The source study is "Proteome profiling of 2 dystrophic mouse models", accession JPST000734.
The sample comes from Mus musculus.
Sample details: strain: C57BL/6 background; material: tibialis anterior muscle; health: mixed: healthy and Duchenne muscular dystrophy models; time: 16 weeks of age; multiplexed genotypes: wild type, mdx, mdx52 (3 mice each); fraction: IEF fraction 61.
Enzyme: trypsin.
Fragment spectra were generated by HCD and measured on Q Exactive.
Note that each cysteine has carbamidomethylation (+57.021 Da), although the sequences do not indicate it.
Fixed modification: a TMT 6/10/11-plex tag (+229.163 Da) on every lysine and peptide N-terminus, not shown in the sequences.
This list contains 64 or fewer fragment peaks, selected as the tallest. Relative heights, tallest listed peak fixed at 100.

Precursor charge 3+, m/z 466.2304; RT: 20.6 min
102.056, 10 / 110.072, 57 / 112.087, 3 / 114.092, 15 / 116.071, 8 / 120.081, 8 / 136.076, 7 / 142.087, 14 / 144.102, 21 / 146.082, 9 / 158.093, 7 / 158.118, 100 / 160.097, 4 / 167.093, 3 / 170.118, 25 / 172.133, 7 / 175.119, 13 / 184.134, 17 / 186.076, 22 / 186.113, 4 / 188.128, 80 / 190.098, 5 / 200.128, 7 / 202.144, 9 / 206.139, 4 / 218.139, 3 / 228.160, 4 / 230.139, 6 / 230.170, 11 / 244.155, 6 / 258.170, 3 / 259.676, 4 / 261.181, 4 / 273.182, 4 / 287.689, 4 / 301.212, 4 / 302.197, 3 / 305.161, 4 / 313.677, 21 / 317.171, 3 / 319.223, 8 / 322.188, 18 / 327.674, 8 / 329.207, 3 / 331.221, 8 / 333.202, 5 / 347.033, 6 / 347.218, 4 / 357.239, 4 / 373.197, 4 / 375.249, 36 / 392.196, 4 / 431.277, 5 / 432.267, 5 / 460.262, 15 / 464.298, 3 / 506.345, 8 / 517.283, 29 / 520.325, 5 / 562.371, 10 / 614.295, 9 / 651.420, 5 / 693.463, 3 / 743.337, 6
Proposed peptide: TEGHEYEFR (confident, 99%)
Mods: only the fixed ones; Calculated monoisotopic mass: 1395.6622 Da; Precursor mass error: +5.1 ppm; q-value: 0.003; Order not fixed by the main ion series: Y6-E7
Explained peaks:
102.056, 10 immonium E / 110.072, 57 immonium H / 112.087, 3 immonium R-NH3 / 114.092, 15 ? / 116.071, 8 ? / 120.081, 8 immonium F / 136.076, 7 immonium Y / 142.087, 14 ? / 144.102, 21 ? / 146.082, 9 ? / 158.093, 7 y1-NH3 / 158.118, 100 ? / 160.097, 4 ? / 167.093, 3 ? / 170.118, 25 ? / 172.133, 7 ? / 175.119, 13 y1 / 184.134, 17 ? / 186.076, 22 ? / 186.113, 4 ? / 188.128, 80 ? / 190.098, 5 ? / 200.128, 7 ? / 202.144, 9 ? / 206.139, 4 ? / 218.139, 3 ? / 228.160, 4 ? / 230.139, 6 ? / 230.170, 11 cleaved tag / 244.155, 6 ? / 258.170, 3 ? / 259.676, 4 ? / 261.181, 4 ? / 273.182, 4 ? / 287.689, 4 ? / 301.212, 4 ? / 302.197, 3 ? / 305.161, 4 y2-NH3 / 313.677, 21 ? / 317.171, 3 ? / 319.223, 8 ? / 322.188, 18 y2 / 327.674, 8 b4(2+) / 329.207, 3 ? / 331.221, 8 b1 / 333.202, 5 ? / 347.033, 6 ? / 347.218, 4 ? / 357.239, 4 ? / 373.197, 4 ? / 375.249, 36 ? / 392.196, 4 b5(2+) / 431.277, 5 ? / 432.267, 5 a2 / 460.262, 15 b2 / 464.298, 3 ? / 506.345, 8 ? / 517.283, 29 b3 / 520.325, 5 ? / 562.371, 10 ? / 614.295, 9 y4 / 651.420, 5 ? / 693.463, 3 ? / 743.337, 6 y5